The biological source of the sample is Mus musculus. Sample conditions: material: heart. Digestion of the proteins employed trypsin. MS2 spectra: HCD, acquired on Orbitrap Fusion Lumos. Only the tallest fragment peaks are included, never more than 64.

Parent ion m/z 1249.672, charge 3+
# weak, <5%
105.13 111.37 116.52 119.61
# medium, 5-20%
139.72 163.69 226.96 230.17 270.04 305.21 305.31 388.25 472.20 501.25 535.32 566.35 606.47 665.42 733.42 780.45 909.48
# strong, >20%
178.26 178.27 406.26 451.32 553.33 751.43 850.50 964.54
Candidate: [TMTpro]-TFPTVNPSTGEVIC[Carbamidomethyl]QVAEGNK[TMTpro]EDVDK[TMTpro] (prob. 90%)
Modified residues: a TMTpro tag on the N-terminus, carbamidomethylation on C14, a TMTpro tag on K21 and a TMTpro tag on K26
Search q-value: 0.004
From protein: Aldehyde dehydrogenase, mitochondrial (Aldh2, P47738)
Protein's organism: Mus musculus
Assigned peaks:
451.32	y1 +K[TMTpro]
566.35	y2 +D
665.42	y3 +V
780.45	y4 +D
909.48	y5 +E
406.26	b1 +[TMTpro]-T
553.33	b2 +F
751.43	b4 +PT
850.50	b5 +V
964.54	b6 +N
535.32	b2-H2O
733.42	b4-H2O
472.20	int. PSTGE
501.25	int. VIC[Carbamidomethyl]Q
305.21	cleaved tag